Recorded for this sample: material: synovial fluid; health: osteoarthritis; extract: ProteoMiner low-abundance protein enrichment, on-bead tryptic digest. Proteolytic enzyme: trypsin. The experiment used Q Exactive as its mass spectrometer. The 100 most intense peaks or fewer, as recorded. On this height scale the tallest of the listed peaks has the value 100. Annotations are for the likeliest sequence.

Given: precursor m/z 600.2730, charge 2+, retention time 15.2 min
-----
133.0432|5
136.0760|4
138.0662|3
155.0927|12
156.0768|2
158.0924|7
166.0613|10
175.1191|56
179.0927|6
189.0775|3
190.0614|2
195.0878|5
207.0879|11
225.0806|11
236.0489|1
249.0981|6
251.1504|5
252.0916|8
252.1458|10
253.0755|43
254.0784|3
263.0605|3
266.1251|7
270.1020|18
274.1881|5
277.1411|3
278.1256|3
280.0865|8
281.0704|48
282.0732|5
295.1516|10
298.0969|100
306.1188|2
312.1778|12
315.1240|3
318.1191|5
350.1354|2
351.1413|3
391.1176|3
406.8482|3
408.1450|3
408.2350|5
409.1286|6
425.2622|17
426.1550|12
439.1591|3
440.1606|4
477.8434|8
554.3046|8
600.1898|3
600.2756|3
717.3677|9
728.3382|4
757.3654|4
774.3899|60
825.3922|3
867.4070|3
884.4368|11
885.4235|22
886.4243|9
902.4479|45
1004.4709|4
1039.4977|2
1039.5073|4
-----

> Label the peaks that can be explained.
- y1, 175.12
- y2, 312.18
- y3, 425.26
- y4, 554.30
- y5, 717.37
- y6, 774.39
- y7, 902.45
- y8, 1039.51
- b2, 298.10
- b3, 426.16
- y1-NH3, 158.09
- y2-NH3, 295.15
- y3-NH3, 408.24
- y6-NH3, 757.37
- y7-H2O, 884.44
- y7-NH3, 885.42
- b2-H2O, 280.09
- b3-H2O, 408.15
- b3-NH3, 409.13
- a1, 133.04
- a2, 270.10
- parent++, 600.28
- int. LH, 251.15
- int. HQ, 266.13
- int. GYE, 350.14
- Imm-Y, 136.08
- y7-NH3 isotope, 886.42

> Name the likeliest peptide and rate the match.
{"C(+57.02)HQGYELHR": 0.99}

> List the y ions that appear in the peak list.
y1, y2, y3, y4, y5, y6, y7 and y8.

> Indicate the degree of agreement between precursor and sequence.
Taking 600.2724 as the calculated m/z, the error equals +1.1 ppm.

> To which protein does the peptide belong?
EGF-containing fibulin-like extracellular matrix protein 2 (EFEMP2, A0A5F5PL54), residues 302 to 310.

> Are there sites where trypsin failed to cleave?
No.